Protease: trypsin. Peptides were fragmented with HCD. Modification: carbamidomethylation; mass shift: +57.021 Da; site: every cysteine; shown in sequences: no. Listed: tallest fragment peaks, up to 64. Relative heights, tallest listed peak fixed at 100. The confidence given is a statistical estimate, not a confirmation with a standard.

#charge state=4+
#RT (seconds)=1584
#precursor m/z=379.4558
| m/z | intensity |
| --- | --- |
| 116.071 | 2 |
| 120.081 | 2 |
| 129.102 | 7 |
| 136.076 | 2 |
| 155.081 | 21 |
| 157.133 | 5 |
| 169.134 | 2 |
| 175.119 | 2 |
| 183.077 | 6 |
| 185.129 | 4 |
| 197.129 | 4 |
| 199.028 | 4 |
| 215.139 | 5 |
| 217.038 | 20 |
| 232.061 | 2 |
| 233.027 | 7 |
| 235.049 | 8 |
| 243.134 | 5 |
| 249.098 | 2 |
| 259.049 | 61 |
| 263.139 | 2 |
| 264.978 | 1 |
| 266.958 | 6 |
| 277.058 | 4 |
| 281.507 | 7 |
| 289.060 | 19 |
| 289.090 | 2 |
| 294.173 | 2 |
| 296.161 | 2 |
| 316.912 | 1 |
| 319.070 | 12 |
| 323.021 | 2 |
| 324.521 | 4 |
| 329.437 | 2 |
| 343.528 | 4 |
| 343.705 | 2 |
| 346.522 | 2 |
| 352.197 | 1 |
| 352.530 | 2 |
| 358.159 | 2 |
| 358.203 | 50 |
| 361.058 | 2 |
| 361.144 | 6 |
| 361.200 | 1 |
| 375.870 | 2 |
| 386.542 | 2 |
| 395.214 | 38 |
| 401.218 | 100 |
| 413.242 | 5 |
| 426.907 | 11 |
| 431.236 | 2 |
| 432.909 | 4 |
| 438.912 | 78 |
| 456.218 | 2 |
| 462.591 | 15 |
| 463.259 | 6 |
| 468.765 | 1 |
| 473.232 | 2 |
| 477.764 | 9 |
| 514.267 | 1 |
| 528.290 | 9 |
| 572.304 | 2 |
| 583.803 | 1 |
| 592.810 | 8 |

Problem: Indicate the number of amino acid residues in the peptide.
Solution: It contains 13 residues.

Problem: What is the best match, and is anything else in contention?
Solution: EALETERVRANAR
Confidence: almost certain, 99%
Could also be: nothing close

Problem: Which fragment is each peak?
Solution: {"AL-CO internal": 157.133, "y1": 175.119, "b2-H2O": 183.077, "AL internal": 185.129, "LE-CO internal": 215.139, "LE internal": 243.134, "y7+++": 281.507, "y5++": 294.173, "b3-H2O": 296.161, "y8+++": 324.521, "y11++++": 329.437, "y6++": 343.705, "y9+++": 358.203, "y10+++": 401.218, "y7-NH3++": 413.242, "y4": 431.236, "y11+++": 438.912, "y12+++": 462.591, "y8-NH3++": 477.764, "y9-NH3++": 528.290, "y10-NH3++": 592.810}